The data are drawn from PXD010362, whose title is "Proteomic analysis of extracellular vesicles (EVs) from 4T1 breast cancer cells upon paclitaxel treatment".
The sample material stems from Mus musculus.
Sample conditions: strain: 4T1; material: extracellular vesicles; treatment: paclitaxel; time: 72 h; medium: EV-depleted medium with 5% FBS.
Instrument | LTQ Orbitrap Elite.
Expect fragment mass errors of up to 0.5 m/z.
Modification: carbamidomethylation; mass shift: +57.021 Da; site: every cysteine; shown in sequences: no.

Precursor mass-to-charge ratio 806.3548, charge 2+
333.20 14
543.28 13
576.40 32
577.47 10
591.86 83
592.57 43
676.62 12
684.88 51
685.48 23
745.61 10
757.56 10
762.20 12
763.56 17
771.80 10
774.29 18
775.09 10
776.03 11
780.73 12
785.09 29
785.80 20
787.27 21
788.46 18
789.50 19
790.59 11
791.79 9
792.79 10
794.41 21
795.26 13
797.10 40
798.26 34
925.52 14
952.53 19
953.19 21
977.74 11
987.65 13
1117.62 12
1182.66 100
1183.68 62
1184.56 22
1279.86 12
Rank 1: GWWPCYADKDGTR
Estimated probability: 0.99
Mods: only the fixed ones | Chemical formula: C72H98N20O21S | Theoretical neutral mass: 1610.6936 Da | Explained intensity: 47% | Cleavages seen: 7 of 12 | Protein match: Myoferlin (Myof, Q69ZN7) | Position in protein: 1935-1947 | Stretches of unproven order: G1-W2, A7-D8, K9-D10, G11-R13
Annotation: 333.20 is y3, 543.28 is y9(2+), 576.40 is y5, 577.47 is y5 M+1, 591.86 is y10(2+), 684.88 is y11(2+), 762.20 is y7, 797.10 is parent-H2O(2+), 925.52 is y8, 1182.66 is y10, 1183.68 is y10 M+1